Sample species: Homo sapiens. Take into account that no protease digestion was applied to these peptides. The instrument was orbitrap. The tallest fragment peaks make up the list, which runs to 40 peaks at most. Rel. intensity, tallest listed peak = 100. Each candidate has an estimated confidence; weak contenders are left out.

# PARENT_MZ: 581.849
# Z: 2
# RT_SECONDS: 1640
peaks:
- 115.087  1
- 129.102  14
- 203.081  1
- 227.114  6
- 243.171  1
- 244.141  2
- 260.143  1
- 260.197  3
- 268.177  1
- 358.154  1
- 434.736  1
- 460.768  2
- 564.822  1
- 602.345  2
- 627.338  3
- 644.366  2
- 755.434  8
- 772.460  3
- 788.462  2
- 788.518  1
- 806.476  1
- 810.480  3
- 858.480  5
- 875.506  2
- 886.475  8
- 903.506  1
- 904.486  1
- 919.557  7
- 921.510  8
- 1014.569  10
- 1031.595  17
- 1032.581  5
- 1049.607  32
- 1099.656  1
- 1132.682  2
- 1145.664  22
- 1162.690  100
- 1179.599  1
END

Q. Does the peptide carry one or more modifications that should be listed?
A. No, none to report.

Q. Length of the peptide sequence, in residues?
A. The peptide is 9 residues long.

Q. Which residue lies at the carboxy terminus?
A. Leucine or isoleucine (L/I).

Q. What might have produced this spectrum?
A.
#1 SRMIRKMKL: secure

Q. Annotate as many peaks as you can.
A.
  1162.690 parent
  1031.595 b8
  1014.569 b8-NH3
  886.475 b7-NH3
  755.434 b6-NH3
  919.557 y7
  227.114 b2-NH3
  772.460 b6
  260.197 y2
  627.338 b5-NH3
  644.366 b5
  244.141 b2
  875.506 a7
  788.518 y6
  358.154 b3-NH3
  903.506 b7
  243.171 y2-NH3

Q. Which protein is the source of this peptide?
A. Large ribosomal subunit protein eL18 (RPL18, Q07020), residues 64 to 72.

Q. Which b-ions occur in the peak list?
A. b2, b5, b6, b7 and b8.

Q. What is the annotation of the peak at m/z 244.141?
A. m/z 244.141 is labelled b2, which refers to the first 2 residues (SR), charge 1+.